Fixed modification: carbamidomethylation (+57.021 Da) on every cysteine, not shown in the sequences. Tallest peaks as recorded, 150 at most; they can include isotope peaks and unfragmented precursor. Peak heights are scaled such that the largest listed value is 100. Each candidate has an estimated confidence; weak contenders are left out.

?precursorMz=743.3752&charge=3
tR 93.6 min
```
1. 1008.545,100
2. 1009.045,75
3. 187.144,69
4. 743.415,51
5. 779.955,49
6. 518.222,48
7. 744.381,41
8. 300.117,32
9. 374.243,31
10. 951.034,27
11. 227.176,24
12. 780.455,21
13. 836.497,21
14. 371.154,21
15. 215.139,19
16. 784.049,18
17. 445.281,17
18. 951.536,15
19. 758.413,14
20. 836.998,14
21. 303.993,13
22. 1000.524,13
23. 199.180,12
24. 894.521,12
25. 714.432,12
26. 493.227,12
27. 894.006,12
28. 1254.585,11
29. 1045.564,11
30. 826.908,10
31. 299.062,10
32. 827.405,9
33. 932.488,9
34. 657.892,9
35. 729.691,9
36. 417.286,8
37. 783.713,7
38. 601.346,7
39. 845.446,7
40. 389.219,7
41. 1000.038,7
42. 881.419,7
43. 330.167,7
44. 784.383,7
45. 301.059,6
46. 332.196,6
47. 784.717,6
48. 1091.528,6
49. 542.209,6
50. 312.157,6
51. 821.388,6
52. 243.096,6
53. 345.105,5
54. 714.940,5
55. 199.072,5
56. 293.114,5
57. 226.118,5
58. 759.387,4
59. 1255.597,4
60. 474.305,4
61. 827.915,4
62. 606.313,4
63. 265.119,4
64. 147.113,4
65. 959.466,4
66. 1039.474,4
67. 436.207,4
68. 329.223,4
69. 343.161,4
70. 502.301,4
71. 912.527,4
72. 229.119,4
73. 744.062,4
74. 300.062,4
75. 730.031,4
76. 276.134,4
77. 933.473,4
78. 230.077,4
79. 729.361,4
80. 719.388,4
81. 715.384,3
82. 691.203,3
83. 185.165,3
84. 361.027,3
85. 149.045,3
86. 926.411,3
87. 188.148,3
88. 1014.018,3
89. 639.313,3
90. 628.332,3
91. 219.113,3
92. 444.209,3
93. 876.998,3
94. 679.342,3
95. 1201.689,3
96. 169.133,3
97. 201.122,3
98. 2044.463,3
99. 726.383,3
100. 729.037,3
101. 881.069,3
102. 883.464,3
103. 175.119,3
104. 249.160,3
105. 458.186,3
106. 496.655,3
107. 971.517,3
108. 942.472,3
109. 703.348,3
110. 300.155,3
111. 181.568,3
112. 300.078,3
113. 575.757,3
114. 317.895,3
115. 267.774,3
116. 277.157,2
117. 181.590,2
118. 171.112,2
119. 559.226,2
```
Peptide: GSVAGGAVYLVYDQELLGSSDK 90%
Modifications: none
Elemental formula: C98H154N24O35
Precursor error: +1.3 ppm
Intensity explained: 5%
Ions assigned: y5 = 493.227 | y11 = 1254.585 | y10 = 1091.528 | b3-H2O = 226.118 | y11 M+1 = 1255.597 | y6 = 606.313 | y1 = 147.113 | y9-NH3 = 959.466 | y4 = 436.207 | y7 = 719.388

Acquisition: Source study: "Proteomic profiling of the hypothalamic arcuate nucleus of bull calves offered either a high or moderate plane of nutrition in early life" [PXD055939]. Organism(s): Bos taurus. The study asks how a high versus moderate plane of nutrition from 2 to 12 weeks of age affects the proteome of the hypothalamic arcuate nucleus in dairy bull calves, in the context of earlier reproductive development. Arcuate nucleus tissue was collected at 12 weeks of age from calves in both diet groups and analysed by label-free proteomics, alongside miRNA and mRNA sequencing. Recorded for this sample: material: hypothalamic arcuate nucleus. Enzyme used for proteolysis: trypsin. Setup: Q Exactive HF, HCD.